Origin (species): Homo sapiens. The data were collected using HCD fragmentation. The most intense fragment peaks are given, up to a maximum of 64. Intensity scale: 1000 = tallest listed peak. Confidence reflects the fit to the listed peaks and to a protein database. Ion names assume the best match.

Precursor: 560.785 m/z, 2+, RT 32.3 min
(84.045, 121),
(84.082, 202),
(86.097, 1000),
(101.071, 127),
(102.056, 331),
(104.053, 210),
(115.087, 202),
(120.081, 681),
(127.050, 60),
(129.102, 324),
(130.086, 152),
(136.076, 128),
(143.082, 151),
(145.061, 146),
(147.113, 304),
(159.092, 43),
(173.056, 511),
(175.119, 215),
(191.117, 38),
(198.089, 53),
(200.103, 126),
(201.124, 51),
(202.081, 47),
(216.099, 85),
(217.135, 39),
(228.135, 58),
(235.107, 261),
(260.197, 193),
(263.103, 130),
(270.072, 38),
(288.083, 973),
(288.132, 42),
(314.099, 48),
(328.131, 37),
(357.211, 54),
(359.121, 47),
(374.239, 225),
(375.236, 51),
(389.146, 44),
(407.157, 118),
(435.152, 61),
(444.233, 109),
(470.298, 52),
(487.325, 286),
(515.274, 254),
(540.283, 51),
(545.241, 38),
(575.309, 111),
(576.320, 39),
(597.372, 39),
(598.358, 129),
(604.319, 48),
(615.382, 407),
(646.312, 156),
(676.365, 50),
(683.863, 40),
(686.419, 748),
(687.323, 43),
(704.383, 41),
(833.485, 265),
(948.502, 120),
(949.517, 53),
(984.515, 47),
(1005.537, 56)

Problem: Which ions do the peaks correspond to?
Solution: [(147.113, "y1"), (260.197, "y2"), (374.239, "y3"), (487.325, "y4"), (615.382, "y5"), (686.419, "y6"), (833.485, "y7"), (1005.537, "y9"), (173.056, "b2"), (288.083, "b3"), (435.152, "b4"), (129.102, "y1-H2O"), (130.086, "y1-NH3"), (357.211, "y3-NH3"), (470.298, "y4-NH3"), (598.358, "y5-NH3"), (270.072, "b3-H2O"), (145.061, "a2"), (407.157, "a4"), (200.103, "internal AQ"), (228.135, "internal LN"), (235.107, "internal DF-CO"), (263.103, "internal DF"), (84.045, "imm Q-NH3"), (84.082, "imm K-NH3"), (86.097, "imm L/I"), (101.071, "imm Q"), (120.081, "imm F")]

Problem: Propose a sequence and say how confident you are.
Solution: {"N(+0.98)GDFAQLNLK": "99%"}

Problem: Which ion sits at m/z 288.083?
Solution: Assignment for m/z 288.083: b3, i.e. the first 3 residues (NGD), charge 1+.

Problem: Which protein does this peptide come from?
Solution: Cadherin-2 (CDH2, P19022), residues 658 to 667.